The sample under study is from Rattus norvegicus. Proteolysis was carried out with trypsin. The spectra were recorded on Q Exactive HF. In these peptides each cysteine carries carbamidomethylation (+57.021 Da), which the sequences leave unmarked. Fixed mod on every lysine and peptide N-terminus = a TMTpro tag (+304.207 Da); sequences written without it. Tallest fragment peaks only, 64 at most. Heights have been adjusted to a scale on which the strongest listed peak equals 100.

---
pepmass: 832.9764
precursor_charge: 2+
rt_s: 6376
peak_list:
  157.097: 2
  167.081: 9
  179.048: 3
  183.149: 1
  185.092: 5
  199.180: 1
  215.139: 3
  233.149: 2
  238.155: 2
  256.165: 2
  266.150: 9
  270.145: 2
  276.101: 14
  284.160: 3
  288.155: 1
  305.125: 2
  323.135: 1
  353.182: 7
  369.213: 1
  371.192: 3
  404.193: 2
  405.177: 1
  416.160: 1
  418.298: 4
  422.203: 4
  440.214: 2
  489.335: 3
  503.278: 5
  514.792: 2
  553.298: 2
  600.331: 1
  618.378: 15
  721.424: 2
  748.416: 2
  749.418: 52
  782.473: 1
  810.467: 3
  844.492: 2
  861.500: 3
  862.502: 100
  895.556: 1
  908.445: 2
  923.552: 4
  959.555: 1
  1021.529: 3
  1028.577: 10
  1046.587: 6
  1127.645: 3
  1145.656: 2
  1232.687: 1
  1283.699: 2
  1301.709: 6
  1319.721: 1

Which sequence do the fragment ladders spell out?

Precursor neutral mass is 1663.938 Da (m/z 832.9764, charge state 2+).

From a start of one proton (1.007), the b ions read from the N-terminal end:
b1 418.298: +417.291 = L/I with the terminal +304.21
b2 489.335: +71.037 = A
b3 618.378: +129.043 = E
b4 749.418: +131.040 = M
b5 862.502: +113.084 = L/I
b6 959.555: +97.053 = P
b7 1046.587: +87.032 = S
b8 1145.656: +99.069 = V
b9 1232.687: +87.031 = S
b10 1319.721: +87.034 = S
The gap from the last b ion to the whole peptide (MH+, less water) is 327.21, which corresponds to an unread stretch

These singly charged ions give only part of the sequence: LAEMLPSVSS<gap 327.21>. L = Leu or Ile.

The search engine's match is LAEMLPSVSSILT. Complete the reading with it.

ILT weighs 327.216, for the gap of 327.21.
Total: 1663.939 Da calculated, 1663.938 Da from the precursor.

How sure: 99%
Interpreted peaks: PS-28 internal = 157.097, PS-18 internal = 167.081, PS internal = 185.092, y2-18 = 215.139, y2 = 233.149, PSV-18 internal = 266.150, SSI-18 internal = 270.145, PSV internal = 284.160, SSI internal = 288.155, PSVS internal = 371.192, b1 = 418.298, b2 = 489.335, b3 = 618.378, a4 = 721.424, b4 = 749.418, b5-18 = 844.492, b5 = 862.502, b6 = 959.555, b7-18 = 1028.577, b7 = 1046.587, b8-18 = 1127.645, b8 = 1145.656, b9 = 1232.687, b10-18 = 1301.709, b10 = 1319.721